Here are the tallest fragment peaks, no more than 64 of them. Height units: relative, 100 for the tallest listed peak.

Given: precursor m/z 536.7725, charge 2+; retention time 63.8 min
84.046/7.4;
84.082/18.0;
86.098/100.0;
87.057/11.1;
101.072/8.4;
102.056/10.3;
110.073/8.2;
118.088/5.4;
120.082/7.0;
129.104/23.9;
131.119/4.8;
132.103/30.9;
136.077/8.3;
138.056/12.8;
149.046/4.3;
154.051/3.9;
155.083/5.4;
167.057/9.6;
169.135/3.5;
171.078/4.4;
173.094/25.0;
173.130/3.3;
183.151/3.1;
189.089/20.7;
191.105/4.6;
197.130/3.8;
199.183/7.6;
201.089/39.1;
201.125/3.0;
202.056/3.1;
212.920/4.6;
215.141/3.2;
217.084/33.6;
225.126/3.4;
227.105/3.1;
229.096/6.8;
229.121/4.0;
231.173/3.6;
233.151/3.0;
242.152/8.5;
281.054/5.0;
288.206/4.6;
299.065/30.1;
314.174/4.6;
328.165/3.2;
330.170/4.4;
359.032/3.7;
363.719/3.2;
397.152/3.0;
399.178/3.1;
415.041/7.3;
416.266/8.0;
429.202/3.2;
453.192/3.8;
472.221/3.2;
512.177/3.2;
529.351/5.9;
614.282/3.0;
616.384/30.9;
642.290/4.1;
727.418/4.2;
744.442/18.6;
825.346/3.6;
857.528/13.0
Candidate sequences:
1) AEIDGQNNVL - confident
Formula: C44H73N13O18
Theoretical neutral mass: 1071.5197 Da
Mass error: +10.1 ppm
Matched intensity: 39%
Cleavages seen: 6 of 9
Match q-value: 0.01
Protein: Very large A-kinase anchor protein (CRYBG3, Q68DQ2)
Location: 816-825
Taxon: Homo sapiens
Observed mass: 1071.530 Da
Stretches of unproven order: A1-E2, G5-Q6
Peak labels:
mz,ion
84.046,E-H2O immonium
86.098,L/I immonium
87.057,N immonium
101.072,Q immonium
102.056,E immonium
132.103,y1
173.094,a2
201.089,b2
231.173,y2
314.174,b3
328.165,int NNV
429.202,b4
614.282,b6
825.346,b8-NH3

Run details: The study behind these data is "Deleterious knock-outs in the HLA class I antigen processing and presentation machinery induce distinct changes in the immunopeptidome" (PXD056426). Sample source (organism): Homo sapiens. Recorded for this sample: strain: HAP1; material: cultured cells; extract: HLA class I immunopeptides (W6/32 immunoprecipitation). Peptides analyzed as is, no protease digest. Mass spectrometer: Q Exactive HF. Fragmentation method: HCD.